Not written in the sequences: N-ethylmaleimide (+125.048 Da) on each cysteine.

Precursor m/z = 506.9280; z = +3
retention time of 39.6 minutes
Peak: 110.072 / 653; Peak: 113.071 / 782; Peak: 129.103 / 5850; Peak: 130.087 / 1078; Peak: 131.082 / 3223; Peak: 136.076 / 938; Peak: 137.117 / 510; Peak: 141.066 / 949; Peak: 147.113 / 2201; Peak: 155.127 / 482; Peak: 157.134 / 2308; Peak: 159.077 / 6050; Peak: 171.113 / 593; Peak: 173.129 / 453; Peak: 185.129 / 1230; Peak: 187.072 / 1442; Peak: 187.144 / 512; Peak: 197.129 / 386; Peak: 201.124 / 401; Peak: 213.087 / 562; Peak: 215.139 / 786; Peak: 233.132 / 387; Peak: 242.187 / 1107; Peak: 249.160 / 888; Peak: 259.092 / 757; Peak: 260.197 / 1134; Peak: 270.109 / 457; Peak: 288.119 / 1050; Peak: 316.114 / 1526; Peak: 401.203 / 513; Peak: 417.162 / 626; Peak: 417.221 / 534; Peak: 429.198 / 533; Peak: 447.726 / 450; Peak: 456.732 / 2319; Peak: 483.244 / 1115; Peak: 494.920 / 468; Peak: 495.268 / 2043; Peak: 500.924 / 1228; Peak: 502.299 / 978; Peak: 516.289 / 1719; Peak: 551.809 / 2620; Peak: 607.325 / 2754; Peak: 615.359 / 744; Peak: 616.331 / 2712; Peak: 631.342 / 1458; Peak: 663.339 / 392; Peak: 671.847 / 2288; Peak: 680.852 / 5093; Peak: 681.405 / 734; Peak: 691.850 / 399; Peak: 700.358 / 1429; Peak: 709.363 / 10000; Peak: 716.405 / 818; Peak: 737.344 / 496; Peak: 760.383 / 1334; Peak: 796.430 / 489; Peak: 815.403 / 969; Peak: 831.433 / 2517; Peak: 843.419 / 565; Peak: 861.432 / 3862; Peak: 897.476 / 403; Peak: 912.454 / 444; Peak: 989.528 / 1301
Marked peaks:
m/z 709.363: y12^2
m/z 159.077: b2
m/z 129.103: y1-H2O
m/z 680.852: y11^2
m/z 861.432: y7
m/z 131.082: a2
m/z 607.325: y10-H2O^2
m/z 616.331: y10^2
m/z 551.809: y9^2
m/z 671.847: y11-H2O^2
m/z 147.113: y1
m/z 495.268: y8^2
m/z 316.114: int(GEE)
m/z 631.342: y5
m/z 187.072: int(GE)
m/z 700.358: y12-H2O^2
m/z 760.383: y6
m/z 989.528: y8
m/z 500.924: parent-H2O^3
m/z 260.197: y2
m/z 242.187: y2-H2O
m/z 130.087: y1-NH3
m/z 288.119: b3
m/z 502.299: y4
m/z 141.066: b2-H2O
m/z 259.092: int(EE)
m/z 417.162: b4
m/z 843.419: y7-H2O
m/z 429.198: int(GEEL)
m/z 270.109: b3-H2O
Candidate: TGEELKTEENQLK
Chance of being right: 99%
PTMs: none
Elemental formula: C63H107N17O26
Intensity explained: 71%
Backbone bonds with an ion: 11 of 12
Organism: Drosophila melanogaster
Stretches of unproven order: N10-Q11

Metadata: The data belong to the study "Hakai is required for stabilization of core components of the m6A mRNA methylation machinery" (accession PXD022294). Sample organism: Drosophila melanogaster. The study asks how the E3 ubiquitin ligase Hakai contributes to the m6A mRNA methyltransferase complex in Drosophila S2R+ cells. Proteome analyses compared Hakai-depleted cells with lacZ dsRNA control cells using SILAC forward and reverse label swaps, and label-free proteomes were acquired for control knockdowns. Digestion of the proteins employed trypsin. Fragmentation was carried out by HCD, with Q Exactive Plus as the instrument.